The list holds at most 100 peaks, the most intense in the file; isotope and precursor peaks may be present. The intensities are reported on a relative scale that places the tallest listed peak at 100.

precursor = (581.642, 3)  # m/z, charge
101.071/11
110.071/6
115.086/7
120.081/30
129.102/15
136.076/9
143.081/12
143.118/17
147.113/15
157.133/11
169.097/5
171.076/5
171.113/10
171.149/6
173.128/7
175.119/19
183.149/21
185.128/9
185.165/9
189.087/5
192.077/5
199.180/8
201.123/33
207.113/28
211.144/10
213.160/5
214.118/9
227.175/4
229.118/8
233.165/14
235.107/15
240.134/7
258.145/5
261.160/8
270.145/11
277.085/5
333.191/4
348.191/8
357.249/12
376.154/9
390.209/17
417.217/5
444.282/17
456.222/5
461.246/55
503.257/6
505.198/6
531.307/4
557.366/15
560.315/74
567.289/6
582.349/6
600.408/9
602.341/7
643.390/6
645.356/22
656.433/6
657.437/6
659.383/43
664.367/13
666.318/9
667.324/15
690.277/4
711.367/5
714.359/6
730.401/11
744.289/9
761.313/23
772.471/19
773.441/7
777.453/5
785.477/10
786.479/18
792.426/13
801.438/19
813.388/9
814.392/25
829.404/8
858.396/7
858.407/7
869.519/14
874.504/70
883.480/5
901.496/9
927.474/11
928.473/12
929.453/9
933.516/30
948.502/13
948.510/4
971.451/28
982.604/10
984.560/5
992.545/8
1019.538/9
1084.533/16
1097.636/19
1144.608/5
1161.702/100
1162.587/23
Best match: ALENDM(+15.99)APILVVATNR
Estimated confidence: 99%
Modified residues: oxidation on M6; Formula: C74H127N21O25S; Monoisotopic mass: 1741.9033 Da; Share of listed intensity explained: 24%; Backbone bonds with an ion: 9 of 15; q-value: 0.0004; Measured neutral mass: 1741.904 Da; Order not shown by the fragments: A1-L2, E3-M6, P8-I9, T14-N15
Labelled peaks: 560.315 (y5), 461.246 (y4), 659.383 (y6), 971.451 (b9), 761.313 (b7), 772.471 (y7), 175.119 (y1), 390.209 (y3), 1084.533 (b10), 157.133 (a2), 982.604 (y9), 744.289 (b7-NH3), 185.128 (b2), 690.277 (b6)

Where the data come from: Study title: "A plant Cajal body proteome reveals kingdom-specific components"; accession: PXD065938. Organism: Nicotiana benthamiana. Recorded for this sample: material: leaf nuclear fractions and isolated Cajal bodies; extract: fluorescence-activated sorted nuclei and particles, crosslink reversed; method: label-free, Orbitrap Exploris 480, top20 HCD; pooled peak list. The proteins were cleaved with trypsin. Charge deconvolution was applied to those fragments whose charge was readable.